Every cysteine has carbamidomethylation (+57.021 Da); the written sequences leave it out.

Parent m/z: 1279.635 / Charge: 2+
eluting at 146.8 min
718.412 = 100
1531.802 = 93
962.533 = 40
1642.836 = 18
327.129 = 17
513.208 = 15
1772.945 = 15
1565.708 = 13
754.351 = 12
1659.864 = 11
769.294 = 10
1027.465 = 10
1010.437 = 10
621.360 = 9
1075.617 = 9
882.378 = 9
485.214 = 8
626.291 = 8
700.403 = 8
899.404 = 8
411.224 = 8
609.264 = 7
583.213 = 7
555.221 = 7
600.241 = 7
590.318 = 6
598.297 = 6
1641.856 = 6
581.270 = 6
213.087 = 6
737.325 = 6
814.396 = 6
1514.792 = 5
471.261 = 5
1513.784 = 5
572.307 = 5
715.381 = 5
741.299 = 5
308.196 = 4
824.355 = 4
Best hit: WSPDNWLQPTEELPFPPLYTK [90%]
Modified residues: none
Molecular formula: C123H172N26O34
Monoisotopic mass: 2557.2529 Da
Matched intensity: 86%
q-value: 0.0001
Protein's organism: Sparus aurata
Residues the ladder does not order: W1-N5, P9-E12, P14-F15, P17-L18, Y19-K21
Peaks accounted for:
ion	m/z
y_6	718.412
y_13	1531.802
y_8	962.533
y_14-NH3	1642.836
int PDN	327.129
int PDNW	513.208
y_15	1772.945
int PDNWLQ	754.351
y_14	1659.864
b_6-NH3	769.294
b_8	1027.465
b_8-NH3	1010.437
y_5	621.360
y_9	1075.617
b_7-NH3	882.378
int PDNWL	626.291
y_6-H2O	700.403
b_7	899.404
y_3	411.224
b_5-NH3	583.213
b_5	600.241
y_14-H2O	1641.856
int PD	213.087
y_13-H2O+i	1514.792
int PPLY	471.261
y_13-H2O	1513.784
int PPLYT	572.307
int PFPPLY	715.381
int PPL	308.196

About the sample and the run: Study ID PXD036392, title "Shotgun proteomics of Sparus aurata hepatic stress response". Sample source (organism): Sparus aurata. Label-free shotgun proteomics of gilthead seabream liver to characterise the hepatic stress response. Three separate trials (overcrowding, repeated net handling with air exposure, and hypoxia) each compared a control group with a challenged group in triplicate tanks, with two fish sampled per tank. Sample conditions: material: liver; trial: net handling; time: 45 days. Protein digestion was performed with trypsin. Acquired on Q Exactive.